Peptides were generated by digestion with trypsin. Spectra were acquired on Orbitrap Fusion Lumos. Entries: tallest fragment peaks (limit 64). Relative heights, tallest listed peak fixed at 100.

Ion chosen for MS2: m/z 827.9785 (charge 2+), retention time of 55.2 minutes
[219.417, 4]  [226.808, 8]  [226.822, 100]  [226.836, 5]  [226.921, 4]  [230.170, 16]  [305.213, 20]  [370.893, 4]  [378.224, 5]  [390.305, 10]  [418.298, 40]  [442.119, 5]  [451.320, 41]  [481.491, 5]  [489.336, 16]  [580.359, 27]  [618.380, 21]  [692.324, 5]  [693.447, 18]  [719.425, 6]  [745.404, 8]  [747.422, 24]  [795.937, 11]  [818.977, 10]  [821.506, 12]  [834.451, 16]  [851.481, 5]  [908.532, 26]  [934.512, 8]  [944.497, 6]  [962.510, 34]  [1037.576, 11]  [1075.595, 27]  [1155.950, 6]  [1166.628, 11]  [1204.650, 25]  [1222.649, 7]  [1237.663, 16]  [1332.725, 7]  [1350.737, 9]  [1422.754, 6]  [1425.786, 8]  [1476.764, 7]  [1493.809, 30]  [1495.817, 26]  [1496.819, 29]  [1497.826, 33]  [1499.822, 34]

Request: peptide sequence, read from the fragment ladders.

Given a precursor m/z of 827.9785 and a charge of 2+, the neutral mass equals 1653.942 Da.

The y series is read from the C-terminus and starts from water plus a proton (19.018):
y1 451.320: +432.302 = K(+304.21)
y2 580.359: +129.039 = E
y3 693.447: +113.088 = L/I
y4 821.506: +128.059 = Q
y5 908.532: +87.026 = S
y6 1037.576: +129.044 = E
y7 1166.628: +129.052 = E
y8 1237.663: +71.035 = A
Delta (MH+ - last y): 417.29 = L/I with the terminal +304.21

b-ion series, N-terminus onward, starting at 1.007 (a proton):
b1 418.298: +417.291 = L/I with the terminal +304.21
b2 489.336: +71.038 = A
b3 618.380: +129.044 = E
b4 747.422: +129.042 = E
b5 834.451: +87.029 = S
b6 962.510: +128.059 = Q
b7 1075.595: +113.085 = L/I
b8 1204.650: +129.055 = E
Spacing between the final b ion and MH+ minus water: 432.29 = K(+304.21)

Assigned peptide [TMTpro]-LAEESQIEK[TMTpro], theoretical mass 1653.943 Da. These steps cannot tell L from I.

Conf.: 0.99
Peak assignments: y1 (451.320) | b1 (418.298) | b6 (962.510) | b7 (1075.595) | y2 (580.359) | y5 (908.532) | b8 (1204.650) | b4 (747.422) | b3 (618.380) | tag ion (305.213) | y3 (693.447) | y8 (1237.663) | b2 (489.336) | b5 (834.451) | y4 (821.506) | y6 (1037.576) | y7 (1166.628) | a1 (390.305) | precursor-H2O++ (818.977) | a6 (934.512) | b6-H2O (944.497) | a4 (719.425)